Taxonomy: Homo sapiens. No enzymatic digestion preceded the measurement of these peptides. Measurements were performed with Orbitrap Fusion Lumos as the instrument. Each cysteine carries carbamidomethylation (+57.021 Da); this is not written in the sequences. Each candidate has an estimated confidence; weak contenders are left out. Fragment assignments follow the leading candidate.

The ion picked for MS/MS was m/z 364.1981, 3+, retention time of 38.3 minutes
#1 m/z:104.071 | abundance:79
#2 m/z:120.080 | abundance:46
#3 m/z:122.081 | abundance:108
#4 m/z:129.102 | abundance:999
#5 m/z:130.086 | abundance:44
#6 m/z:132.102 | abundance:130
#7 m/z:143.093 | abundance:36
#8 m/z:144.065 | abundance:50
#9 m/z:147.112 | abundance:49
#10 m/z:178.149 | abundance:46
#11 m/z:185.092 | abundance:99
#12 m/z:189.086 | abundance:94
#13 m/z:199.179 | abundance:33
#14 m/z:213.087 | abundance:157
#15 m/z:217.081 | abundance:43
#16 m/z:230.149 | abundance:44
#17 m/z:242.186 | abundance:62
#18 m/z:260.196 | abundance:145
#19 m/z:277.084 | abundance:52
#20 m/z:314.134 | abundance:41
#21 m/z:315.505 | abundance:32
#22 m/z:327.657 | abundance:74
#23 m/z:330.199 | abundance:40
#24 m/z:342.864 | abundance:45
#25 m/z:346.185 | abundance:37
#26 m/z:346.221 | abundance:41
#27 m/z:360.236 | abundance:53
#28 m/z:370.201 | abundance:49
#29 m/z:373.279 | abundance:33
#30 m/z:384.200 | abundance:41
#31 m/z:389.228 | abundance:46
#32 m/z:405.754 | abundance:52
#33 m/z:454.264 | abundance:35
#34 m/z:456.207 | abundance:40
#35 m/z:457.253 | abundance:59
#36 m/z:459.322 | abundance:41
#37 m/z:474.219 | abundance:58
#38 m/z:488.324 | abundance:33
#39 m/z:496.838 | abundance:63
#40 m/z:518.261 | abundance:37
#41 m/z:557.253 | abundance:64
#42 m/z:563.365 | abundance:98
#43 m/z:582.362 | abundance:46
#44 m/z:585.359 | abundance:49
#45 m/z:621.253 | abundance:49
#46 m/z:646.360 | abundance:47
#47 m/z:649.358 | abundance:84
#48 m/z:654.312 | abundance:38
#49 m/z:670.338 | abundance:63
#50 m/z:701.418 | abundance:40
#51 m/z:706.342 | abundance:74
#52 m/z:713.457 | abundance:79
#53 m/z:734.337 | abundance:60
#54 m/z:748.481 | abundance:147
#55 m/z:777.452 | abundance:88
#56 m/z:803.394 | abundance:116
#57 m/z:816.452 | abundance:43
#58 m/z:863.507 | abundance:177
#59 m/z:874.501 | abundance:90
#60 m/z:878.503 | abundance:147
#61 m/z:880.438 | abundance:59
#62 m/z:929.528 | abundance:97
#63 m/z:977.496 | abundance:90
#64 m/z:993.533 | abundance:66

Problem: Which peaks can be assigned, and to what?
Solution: 132.102 y1, 185.092 a2, 213.087 b2, 242.186 y2-H2O, 260.196 y2, 314.134 b3, 342.864 prec-CH4SO+++, 373.279 y3, 389.228 y6++, 474.219 internal DTKE, 518.261 internal KEM[Oxidation]L, 585.359 y5-CH4SO, 649.358 y5, 654.312 b6-CH4SO, 713.457 y6-CH4SO, 777.452 y6, 878.503 y7, 929.528 y8-CH4SO, 993.533 y8

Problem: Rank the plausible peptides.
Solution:
#1 PDTKEM[Oxidation]LKL (0.99)

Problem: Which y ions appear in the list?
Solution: y1, y2, y3, y5, y6, y7 and y8.